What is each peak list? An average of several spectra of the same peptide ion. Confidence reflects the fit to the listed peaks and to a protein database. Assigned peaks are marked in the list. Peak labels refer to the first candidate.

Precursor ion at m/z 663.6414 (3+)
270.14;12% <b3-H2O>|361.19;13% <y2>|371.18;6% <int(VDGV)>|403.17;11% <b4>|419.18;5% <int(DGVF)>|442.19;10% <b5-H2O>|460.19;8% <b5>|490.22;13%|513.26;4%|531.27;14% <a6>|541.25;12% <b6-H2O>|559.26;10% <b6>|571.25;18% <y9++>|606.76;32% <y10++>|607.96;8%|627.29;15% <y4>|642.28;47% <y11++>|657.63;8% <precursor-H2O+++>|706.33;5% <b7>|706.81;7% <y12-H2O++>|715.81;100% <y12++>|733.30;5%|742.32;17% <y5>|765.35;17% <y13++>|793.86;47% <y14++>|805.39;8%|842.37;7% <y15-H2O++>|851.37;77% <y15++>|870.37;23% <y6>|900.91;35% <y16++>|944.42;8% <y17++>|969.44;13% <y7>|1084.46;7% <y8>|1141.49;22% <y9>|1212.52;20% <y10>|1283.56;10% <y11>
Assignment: TSVDGVFAAGDVQDHEWR (0.99)
Matched intensity: 94%

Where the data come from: The biological source of the sample is Zea mays. Fragment ions were generated by CID.